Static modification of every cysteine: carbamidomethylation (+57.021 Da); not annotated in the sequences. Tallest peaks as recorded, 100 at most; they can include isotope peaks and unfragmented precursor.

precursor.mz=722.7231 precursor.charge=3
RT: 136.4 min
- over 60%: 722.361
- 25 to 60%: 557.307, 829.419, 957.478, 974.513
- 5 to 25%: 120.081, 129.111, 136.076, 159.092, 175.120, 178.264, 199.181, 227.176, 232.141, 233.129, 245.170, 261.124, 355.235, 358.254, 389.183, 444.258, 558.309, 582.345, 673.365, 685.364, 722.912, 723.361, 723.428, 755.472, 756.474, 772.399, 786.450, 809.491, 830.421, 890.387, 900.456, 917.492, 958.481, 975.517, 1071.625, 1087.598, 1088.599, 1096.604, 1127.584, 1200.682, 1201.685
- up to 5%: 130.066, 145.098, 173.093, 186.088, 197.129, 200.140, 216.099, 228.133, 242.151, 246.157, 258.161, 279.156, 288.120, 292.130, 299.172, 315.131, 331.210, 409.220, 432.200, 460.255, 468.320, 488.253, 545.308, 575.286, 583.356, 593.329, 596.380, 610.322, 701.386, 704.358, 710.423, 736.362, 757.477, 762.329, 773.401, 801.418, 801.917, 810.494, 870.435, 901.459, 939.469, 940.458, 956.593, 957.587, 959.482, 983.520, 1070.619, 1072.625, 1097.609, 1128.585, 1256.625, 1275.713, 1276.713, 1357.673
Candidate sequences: {"IIQLGANVTEGLGAGSQPEVGR": 0.99}
Modifications: none
Error: +1.6 ppm
Share of listed intensity explained: 38%
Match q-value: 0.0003
Source protein: Cell division protein FtsZ (ftsZ, Q2K6C8)
Residues: 29-50
Residues the ladder does not order: G5-A6
Assigned peaks: y5+ (557.31), y10+ (957.48), y8+ (829.42), y10+ iso1 (958.48), b3+ (355.24), y8+ iso1 (830.42), y1+ (175.12), y9+ (900.46), b11+ (1096.60), a2+ (199.18), y7+ (772.40), b8+ (809.49), y5+ iso1 (558.31), y2+ (232.14), y12+ (1127.58), b2+ (227.18), y6+ (685.36), b11+ iso1 (1097.61), y9+ iso1 (901.46), y5++ (279.16), y3+ (331.21), LGA internal (242.15), TEG internal (288.12), y14+ (1357.67), y12+ iso1 (1128.59), y13+ (1256.63), y10+ iso2 (959.48), GLG internal (228.13), b8+ iso1 (810.49), b7+ (710.42), b6+ (596.38), QLG internal (299.17), y10-H2O+ (939.47), AGS internal (216.10), y10-NH3+ (940.46), y4+ (460.26), y7+ iso1 (773.40), b4+ (468.32), GAG internal (186.09)

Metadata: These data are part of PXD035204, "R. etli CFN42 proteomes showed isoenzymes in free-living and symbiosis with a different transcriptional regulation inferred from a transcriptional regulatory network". The sample was sourced from Rhizobium etli CFN 42. Recorded for this sample: strain: CFN42; material: free-living cells; setting: free-living culture; time: 6 h growth; medium: minimal medium with ammonium chloride and succinate. The protease here was trypsin. Acquired on LTQ with HCD.